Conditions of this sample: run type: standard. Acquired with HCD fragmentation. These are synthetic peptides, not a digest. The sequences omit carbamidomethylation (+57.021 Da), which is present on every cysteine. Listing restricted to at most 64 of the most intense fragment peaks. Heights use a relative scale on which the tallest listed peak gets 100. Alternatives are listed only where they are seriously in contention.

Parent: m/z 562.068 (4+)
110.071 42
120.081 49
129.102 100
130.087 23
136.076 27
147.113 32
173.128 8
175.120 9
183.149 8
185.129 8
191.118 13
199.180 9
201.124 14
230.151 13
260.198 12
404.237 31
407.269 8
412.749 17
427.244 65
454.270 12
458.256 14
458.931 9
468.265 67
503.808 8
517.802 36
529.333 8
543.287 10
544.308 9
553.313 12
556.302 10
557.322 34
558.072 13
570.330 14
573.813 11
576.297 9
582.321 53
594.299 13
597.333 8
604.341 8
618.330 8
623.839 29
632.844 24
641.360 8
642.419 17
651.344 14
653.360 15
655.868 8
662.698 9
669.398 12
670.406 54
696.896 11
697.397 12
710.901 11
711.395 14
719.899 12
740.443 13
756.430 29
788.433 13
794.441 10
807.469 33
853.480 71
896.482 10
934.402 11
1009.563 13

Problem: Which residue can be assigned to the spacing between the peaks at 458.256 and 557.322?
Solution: Here the gap is 99.066, a match for valine (V) with its residue mass of 99.068.

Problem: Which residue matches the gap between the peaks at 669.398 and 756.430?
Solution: Gap: 87.032 | Match: serine (S) | Residue mass: 87.032

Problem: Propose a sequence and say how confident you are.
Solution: RIGMVIHQVETKPSVYFIK
Probability: 99%

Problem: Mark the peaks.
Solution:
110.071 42 immonium H
120.081 49 immonium F
129.102 100 y1-18
130.087 23 y1-17
136.076 27 immonium Y
147.113 32 y1
173.128 8 ?
175.120 9 ?
183.149 8 ?
185.129 8 ?
191.118 13 ?
199.180 9 ?
201.124 14 ?
230.151 13 int. TK
260.198 12 y2
404.237 31 b7^2
407.269 8 y3
412.749 17 ?
427.244 65 y7^2
454.270 12 ?
458.256 14 b4
458.931 9 ?
468.265 67 b8^2
503.808 8 ?
517.802 36 b9^2
529.333 8 ?
543.287 10 ?
544.308 9 ?
553.313 12 ?
556.302 10 ?
557.322 34 b5
558.072 13 ?
570.330 14 y4
573.813 11 b10-17^2
576.297 9 ?
582.321 53 b10^2
594.299 13 ?
597.333 8 y10-18^2
604.341 8 ?
618.330 8 ?
623.839 29 b11-18^2
632.844 24 b11^2
641.360 8 ?
642.419 17 ?
651.344 14 ?
653.360 15 ?
655.868 8 y11^2
662.698 9 b17^3
669.398 12 y5
670.406 54 b6
696.896 11 b12^2
697.397 12 b12^2 M+1
710.901 11 y12-18^2
711.395 14 y12-17^2
719.899 12 y12^2
740.443 13 ?
756.430 29 y6
788.433 13 y13^2
794.441 10 ?
807.469 33 b7
853.480 71 y7
896.482 10 ?
934.402 11 ?
1009.563 13 ?